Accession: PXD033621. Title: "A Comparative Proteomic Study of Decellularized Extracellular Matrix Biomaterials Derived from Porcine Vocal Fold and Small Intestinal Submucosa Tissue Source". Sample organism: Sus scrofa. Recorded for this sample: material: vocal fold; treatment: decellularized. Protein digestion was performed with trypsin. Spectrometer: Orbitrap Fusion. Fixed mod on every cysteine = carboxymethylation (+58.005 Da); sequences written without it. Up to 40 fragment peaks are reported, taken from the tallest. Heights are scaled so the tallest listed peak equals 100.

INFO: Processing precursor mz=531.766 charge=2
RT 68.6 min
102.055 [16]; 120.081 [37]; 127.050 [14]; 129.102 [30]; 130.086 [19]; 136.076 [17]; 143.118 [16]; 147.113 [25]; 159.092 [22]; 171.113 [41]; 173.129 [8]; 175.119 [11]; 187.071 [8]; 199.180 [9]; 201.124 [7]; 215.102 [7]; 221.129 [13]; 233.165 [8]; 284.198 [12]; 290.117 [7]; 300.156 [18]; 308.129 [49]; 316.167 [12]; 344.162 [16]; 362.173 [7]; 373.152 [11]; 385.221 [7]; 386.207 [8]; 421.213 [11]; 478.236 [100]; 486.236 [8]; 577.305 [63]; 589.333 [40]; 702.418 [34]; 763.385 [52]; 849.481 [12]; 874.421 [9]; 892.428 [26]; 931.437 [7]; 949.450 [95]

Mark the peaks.
| m/z | ion |
|---|---|
| 102.055 | Imm-E |
| 129.102 | y1-H2O |
| 130.086 | y1-NH3 |
| 143.118 | a2 |
| 147.113 | y1 |
| 159.092 | Imm-W |
| 171.113 | b2 |
| 187.071 | int. GE |
| 290.117 | y2-H2O |
| 300.156 | b3 |
| 308.129 | y2 |
| 373.152 | int. GEW |
| 421.213 | y3 |
| 478.236 | y4 |
| 486.236 | b4 |
| 577.305 | y5 |
| 763.385 | y6 |
| 874.421 | y7-H2O |
| 892.428 | y7 |
| 931.437 | y8-H2O |
| 949.450 | y8 |

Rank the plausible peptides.
#1 LGEWVGLCK | 99%

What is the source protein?
Small ribosomal subunit protein eS12 (RPS12, P46405), residues 85 to 93; number of other genes with the same peptide: 1.